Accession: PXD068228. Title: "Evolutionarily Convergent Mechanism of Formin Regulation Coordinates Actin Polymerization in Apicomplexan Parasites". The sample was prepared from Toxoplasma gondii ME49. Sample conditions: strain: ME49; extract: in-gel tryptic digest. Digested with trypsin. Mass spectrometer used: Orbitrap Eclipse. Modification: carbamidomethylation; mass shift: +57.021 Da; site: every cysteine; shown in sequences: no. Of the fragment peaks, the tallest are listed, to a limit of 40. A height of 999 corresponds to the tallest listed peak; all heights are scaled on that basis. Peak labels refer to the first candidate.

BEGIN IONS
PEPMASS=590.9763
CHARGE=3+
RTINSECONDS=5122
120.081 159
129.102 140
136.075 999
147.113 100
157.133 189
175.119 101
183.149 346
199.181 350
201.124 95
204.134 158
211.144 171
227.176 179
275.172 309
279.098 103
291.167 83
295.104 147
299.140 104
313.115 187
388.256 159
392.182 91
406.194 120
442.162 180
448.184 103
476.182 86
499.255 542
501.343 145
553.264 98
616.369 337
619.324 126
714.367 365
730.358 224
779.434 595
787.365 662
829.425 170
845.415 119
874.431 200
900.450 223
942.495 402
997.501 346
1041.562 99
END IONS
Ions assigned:
ion	m/z
y1-H2O	129.102
imm Y	136.075
y1	147.113
a2	199.181
y2	204.134
b2	227.176
y3	275.172
internal YD	279.098
y4	388.256
internal YDL	392.182
internal YYD	442.162
y5	501.343
y6	616.369
b7	730.358
y7	779.434
b8	829.425
y8	942.495
y9	1041.562
Suggested sequence: LIACSGQVYYDLIAGK
Match probability: 0.99
Precursor error: +2.7 ppm; Share of listed intensity explained: 51%; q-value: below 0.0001; Protein: 2-oxoglutarate dehydrogenase, mitochondrial (TGME49_244200, S8F732); Location: 970-985; Protein's organism: Toxoplasma gondii; Order not shown by the fragments: A3-Q7